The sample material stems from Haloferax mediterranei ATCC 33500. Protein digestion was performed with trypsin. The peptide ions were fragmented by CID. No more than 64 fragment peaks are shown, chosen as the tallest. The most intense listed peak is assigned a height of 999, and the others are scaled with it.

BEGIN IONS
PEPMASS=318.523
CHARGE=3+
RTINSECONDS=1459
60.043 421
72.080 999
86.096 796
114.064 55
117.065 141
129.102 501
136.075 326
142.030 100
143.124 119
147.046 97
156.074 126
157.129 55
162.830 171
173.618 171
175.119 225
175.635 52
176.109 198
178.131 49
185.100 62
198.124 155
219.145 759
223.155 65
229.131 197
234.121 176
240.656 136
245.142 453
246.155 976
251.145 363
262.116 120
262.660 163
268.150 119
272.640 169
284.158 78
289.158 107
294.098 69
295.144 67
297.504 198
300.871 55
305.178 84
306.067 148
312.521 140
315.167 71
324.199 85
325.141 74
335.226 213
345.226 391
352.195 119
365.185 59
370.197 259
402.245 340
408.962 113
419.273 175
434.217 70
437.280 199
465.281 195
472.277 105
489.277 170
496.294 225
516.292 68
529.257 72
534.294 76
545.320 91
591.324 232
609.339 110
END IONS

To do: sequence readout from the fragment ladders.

Taking the precursor at m/z 318.523 with its charge of 3+, we get a neutral mass of 952.547 Da.

y ions in order from the C-terminus, measured from water plus a proton (19.018):
y1 175.119: +156.101 = R
y2 246.155: +71.036 = A
y3 345.226: +99.071 = V
y4 402.245: +57.019 = G
y5 489.277: +87.032 = S
From the final y ion to the full peptide (MH+): 464.28 = a gap (residues unknown)

Take a proton (1.007) as the start and read the b series from the N-terminus:
b2 251.145: +250.138 = a gap that could be H + L/I
b3 352.195: +101.050 = T
b4 465.281: +113.086 = L/I
b6 609.339: +144.058 = a gap that could be G + S
Going from the last b ion to the whole peptide (MH+ minus water): 326.20 = a gap (residues unknown)

Putting the steps together: <gap 250.138>TLSGVAR. This is not a full sequence. L is written for L/I.

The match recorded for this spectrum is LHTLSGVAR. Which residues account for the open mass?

LH weighs 250.143, for the gap of 250.138.
The peptide's calculated mass is 952.545 Da.

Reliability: confident
Labelled peaks: immonium S (60.04), immonium V (72.08), immonium L/I (86.10), y1+ (175.12), a2+ (223.16), y2-NH3+ (229.13), y5++ (245.14), y2+ (246.16), b2+ (251.15), p-H2O+++ (312.52), internal-SGVA (315.17), a3+ (324.20), y3+ (345.23), b3+ (352.20), y4+ (402.25), b4+ (465.28), y5+ (489.28), b5-H2O+ (534.29), b6-H2O+ (591.32), b6+ (609.34)